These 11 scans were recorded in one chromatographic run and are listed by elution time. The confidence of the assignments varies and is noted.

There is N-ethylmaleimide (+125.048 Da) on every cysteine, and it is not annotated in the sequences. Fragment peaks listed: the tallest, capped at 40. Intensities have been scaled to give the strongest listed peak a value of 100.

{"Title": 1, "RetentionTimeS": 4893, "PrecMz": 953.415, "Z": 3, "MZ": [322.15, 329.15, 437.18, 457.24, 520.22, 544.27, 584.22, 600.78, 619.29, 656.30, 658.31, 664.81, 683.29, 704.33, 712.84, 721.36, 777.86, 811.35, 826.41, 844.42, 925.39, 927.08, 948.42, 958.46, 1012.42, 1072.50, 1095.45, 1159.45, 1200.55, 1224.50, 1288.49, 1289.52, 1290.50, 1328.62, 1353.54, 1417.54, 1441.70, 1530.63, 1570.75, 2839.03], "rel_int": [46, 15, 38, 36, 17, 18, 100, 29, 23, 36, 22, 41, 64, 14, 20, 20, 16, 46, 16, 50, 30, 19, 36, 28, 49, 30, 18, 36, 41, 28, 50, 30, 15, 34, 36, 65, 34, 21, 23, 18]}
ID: KNDVSNSVNNQQIEEM(ox)SNQVM(diox)DMR, low; alternatively KNDVSNSVNNQQIEEM(ox)SNQVMDM(diox)R, low
The doubt is over which residue is modified.
Ion assignments under the best match: 329.15 int NDV; 457.24 b4; 544.27 b5; 584.22 y4; 600.78 b11++; 656.30 b12-NH3++; 658.31 b6; 664.81 b12++; 683.29 y5; 712.84 b13-NH3++; 721.36 b13++; 811.35 y6; 826.41 b8-H2O; 844.42 b8; 925.39 y7; 958.46 b9; 1012.42 y8; 1072.50 b10; 1095.45 y9-CH4SO; 1159.45 y9; 1200.55 b11; 1224.50 y10-CH4SO; 1288.49 y10; 1328.62 b12; 1353.54 y11-CH4SO; 1417.54 y11; 1441.70 b13; 1530.63 y12; 1570.75 b14

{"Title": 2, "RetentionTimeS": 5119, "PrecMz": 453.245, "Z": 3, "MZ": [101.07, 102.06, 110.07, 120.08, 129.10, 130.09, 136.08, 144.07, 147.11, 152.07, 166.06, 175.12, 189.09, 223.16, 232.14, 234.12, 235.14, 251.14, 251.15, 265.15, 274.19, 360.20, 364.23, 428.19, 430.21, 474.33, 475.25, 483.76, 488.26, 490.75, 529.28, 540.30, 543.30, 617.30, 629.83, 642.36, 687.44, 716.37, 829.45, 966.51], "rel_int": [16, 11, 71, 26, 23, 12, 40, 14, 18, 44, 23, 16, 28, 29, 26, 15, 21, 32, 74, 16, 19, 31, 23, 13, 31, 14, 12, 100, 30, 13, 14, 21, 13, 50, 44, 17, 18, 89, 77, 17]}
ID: unidentified

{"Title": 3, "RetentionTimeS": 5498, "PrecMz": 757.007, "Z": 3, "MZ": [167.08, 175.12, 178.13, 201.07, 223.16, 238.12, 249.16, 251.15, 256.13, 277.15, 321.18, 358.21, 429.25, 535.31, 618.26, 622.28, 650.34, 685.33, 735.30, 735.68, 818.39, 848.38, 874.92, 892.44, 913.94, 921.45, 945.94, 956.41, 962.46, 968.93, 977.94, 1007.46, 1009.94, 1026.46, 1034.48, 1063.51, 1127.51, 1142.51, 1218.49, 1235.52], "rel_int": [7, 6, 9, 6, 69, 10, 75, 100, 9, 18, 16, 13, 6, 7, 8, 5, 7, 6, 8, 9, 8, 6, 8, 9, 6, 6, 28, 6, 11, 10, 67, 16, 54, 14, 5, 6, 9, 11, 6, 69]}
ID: HLPYTVMHM(diox)TPEDVTYM(ox)R, very low; alternatively HLPYTVM(diox)HMTPEDVTYM(ox)R, very low
The doubt is over which residue is modified.
Ion assignments under the best match: 175.12 y1; 223.16 a2; 251.15 b2; 622.28 b10++; 685.33 y5; 735.68 prec-CH4SO+++; 962.46 y8-CH4SO; 977.94 y16-CH4SO++; 1009.94 y16++; 1026.46 y8; 1063.51 y9-CH4SO; 1127.51 y9; 1142.51 b9

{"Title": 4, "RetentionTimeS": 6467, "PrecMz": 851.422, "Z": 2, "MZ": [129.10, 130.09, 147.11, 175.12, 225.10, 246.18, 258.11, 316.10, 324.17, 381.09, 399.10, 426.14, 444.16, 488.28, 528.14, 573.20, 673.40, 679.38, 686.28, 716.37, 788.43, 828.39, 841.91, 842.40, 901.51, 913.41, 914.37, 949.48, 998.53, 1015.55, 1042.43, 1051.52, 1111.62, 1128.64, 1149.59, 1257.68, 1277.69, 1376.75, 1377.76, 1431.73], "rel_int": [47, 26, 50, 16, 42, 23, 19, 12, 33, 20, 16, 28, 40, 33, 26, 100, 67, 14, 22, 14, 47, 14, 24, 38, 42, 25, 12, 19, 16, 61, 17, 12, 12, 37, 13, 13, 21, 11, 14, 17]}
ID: CSQELNLDGKNQVK isolated at M+1, high
Chemical formula: C70H117N21O26S; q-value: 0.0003
Ion assignments: 129.10 y1-H2O; 130.09 y1-NH3; 147.11 y1; 246.18 y2; 258.11 int QE; 316.10 b2; 426.14 b3-H2O; 444.16 b3; 488.28 y4; 573.20 b4; 673.40 y6; 686.28 b5; 788.43 y7; 841.91 prec-H2O++; 842.40 prec-NH3++; 901.51 y8; 913.41 b7; 998.53 y9-NH3; 1015.55 y9; 1111.62 y10-NH3; 1128.64 y10; 1257.68 y11

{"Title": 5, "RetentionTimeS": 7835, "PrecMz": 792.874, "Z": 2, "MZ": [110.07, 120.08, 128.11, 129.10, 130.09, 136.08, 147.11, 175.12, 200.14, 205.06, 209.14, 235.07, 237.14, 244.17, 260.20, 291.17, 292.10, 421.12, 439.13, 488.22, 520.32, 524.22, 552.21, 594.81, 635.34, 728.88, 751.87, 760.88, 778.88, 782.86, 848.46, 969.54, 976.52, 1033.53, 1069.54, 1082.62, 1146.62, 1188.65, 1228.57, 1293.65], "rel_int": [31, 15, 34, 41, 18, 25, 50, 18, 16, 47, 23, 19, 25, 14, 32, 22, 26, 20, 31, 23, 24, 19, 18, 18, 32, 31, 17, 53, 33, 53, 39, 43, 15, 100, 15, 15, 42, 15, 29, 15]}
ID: MGSM(diox)LGQNVDM(ox)LLK, medium; alternatively M(diox)GSMLGQNVDM(ox)LLK, very low
The doubt is over which residue is modified.
Ion assignments under the best match: 129.10 y1-H2O; 130.09 y1-NH3; 147.11 y1; 260.20 y2; 421.12 b4-H2O; 439.13 b4; 520.32 y4; 524.22 a5; 552.21 b5; 635.34 y5; 760.88 prec-CH4SO++; 848.46 y7; 969.54 y9-CH4SO; 976.52 y8; 1033.53 y9; 1082.62 y10-CH4SO; 1146.62 y10

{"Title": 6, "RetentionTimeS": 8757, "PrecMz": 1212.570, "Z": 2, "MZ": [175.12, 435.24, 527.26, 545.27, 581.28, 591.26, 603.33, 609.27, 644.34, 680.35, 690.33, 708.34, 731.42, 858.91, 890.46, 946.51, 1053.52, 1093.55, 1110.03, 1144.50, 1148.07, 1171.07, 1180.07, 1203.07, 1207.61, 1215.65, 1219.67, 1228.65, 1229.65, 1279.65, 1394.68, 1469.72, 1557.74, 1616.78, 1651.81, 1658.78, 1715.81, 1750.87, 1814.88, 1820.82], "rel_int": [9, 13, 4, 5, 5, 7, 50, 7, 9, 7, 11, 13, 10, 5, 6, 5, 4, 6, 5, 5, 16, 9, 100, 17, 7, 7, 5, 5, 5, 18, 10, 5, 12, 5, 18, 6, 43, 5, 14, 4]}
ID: AFTDEDKFTDTVYSSPITTER isolated at M+1, medium
Ion assignments: 175.12 y1; 890.46 y8; 1053.52 y9; 1203.07 prec-H2O++; 1469.72 y13; 1616.78 y14

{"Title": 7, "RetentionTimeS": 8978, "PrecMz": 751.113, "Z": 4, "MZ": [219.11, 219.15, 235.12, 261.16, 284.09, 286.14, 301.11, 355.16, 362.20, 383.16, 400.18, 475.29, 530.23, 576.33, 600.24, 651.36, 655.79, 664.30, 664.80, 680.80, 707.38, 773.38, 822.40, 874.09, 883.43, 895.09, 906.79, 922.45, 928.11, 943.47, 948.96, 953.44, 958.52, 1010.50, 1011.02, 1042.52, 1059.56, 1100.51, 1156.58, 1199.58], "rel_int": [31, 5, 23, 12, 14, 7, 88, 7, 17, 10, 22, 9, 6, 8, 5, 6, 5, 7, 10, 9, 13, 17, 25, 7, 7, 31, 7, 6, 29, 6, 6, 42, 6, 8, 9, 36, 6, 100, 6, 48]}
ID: AFVSYDPHPTPEALQHLQNM(ox)ANTQFK isolated at M+1, very low; alternatively AFVSYDPHPTPEALQH(ox)LQNMANTQFK isolated at M+1, very low
The doubt is over which residue is modified.
Ion assignments under the best match: 219.11 b2; 773.38 y20+++; 895.09 y23+++; 928.11 y24+++; 943.47 y16++; 1042.52 y18++

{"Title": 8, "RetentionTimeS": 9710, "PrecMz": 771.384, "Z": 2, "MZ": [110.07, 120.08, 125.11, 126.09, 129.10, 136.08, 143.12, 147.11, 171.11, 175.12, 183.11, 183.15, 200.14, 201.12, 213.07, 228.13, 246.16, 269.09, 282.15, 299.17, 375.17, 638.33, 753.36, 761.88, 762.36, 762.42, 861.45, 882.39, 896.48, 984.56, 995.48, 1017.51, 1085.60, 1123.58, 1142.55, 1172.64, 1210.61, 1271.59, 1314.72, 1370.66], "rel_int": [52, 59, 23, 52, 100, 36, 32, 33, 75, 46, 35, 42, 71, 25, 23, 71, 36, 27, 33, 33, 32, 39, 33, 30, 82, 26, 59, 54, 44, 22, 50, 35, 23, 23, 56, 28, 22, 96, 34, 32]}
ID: DTLSSSALNFSLER isolated at M+2, low
Ion assignments: 120.08 imm(F); 175.12 y1; 761.88 prec-NH3++; 861.45 y7-NH3; 1123.58 y10; 1210.61 y11

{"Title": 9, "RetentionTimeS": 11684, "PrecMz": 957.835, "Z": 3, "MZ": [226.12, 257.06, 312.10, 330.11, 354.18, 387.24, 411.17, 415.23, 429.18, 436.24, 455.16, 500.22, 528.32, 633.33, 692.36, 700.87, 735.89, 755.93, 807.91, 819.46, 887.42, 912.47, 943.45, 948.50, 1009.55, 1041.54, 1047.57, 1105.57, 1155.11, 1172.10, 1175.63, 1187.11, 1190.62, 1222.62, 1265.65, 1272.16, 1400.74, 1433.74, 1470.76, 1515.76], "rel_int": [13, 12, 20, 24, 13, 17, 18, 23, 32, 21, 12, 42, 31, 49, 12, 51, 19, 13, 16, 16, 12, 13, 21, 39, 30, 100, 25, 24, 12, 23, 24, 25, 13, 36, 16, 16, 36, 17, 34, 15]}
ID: LPGFIPSKWETVDPQQVEAQAITTSK isolated at M+1, fairly high
Chemical formula: C130H204N32O41; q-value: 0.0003
Ion assignments: 226.12 int PQ; 354.18 int PQQ; 387.24 a4; 415.23 b4; 436.24 y4; 528.32 b5; 692.36 y13-NH3++; 700.87 y13++; 735.89 b13++; 819.46 y8; 912.47 b16++; 948.50 y9; 1009.55 b9-NH3; 1047.57 y10; 1172.10 y21++; 1175.63 y11; 1400.74 y13; 1470.76 b13; 1515.76 y14

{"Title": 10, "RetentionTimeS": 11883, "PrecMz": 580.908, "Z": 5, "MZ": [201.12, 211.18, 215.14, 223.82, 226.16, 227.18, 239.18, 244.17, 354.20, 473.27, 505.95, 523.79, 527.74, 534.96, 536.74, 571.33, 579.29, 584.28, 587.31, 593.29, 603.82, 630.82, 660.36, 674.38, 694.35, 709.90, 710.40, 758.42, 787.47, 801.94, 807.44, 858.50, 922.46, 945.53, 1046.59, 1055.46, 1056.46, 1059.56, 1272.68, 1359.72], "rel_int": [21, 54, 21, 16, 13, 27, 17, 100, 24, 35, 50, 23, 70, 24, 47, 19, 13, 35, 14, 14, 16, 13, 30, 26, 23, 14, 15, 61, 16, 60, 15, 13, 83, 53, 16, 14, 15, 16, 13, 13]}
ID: QSSAAYHVNNLLSPVLFHEALQ(deam)HVPK, medium
Ion assignments: 201.12 int LS; 226.16 y2-H2O; 227.18 int LL; 244.17 y2; 505.95 y13+++; 527.74 b10-H2O++; 534.96 y14+++; 536.74 b10++; 584.28 b11-H2O++; 593.29 b11++; 603.82 y10++; 660.36 y11++; 709.90 y12++; 710.40 y12++ M+1; 758.42 y13++; 801.94 y14++; 1055.46 b10-NH3; 1056.46 b10-NH3 M+1; 1059.56 y9

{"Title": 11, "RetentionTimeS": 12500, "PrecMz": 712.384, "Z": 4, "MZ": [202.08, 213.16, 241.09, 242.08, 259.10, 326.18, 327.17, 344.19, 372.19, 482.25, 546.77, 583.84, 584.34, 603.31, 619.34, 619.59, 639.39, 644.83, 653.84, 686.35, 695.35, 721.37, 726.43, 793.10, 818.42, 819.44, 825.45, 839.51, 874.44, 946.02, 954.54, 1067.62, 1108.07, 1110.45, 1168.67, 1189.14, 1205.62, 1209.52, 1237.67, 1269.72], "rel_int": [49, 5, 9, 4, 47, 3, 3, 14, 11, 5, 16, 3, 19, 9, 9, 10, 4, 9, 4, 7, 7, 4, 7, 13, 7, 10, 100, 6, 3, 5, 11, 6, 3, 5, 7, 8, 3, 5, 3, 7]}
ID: NSGIPPELFHLEELTTLDLSHNKLK isolated at M+1, high
Chemical formula: C128H205N33O40; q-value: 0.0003
Ion assignments: 202.08 b2; 241.09 b3-H2O; 242.08 b3-NH3; 259.10 b3; 344.19 a4; 372.19 b4; 546.77 b10++; 603.31 b11++; 639.39 y5; 721.37 int PPELFH; 726.43 y6; 793.10 y20+++; 825.45 y21+++; 839.51 y7; 946.02 y16++; 954.54 y8; 1067.62 y9; 1168.67 y10; 1189.14 y20++; 1237.67 y21++; 1269.72 y11

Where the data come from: The sample under study is from Drosophila melanogaster. S2R+ cells depleted by dsRNA over 6 days, MG132 for 6 h before RIPA lysis; SILAC heavy/light lysates mixed 1:1, in-gel trypsin digestion, C18 StageTips; LC-MS/MS on Q Exactive Plus, MaxQuant quantification. Sample details: strain: S2R+; material: cells; genotype: control knockdown (lacZ dsRNA). Enzyme used for proteolysis: trypsin. The fragmentation method was HCD, and the measurements were made on Q Exactive Plus.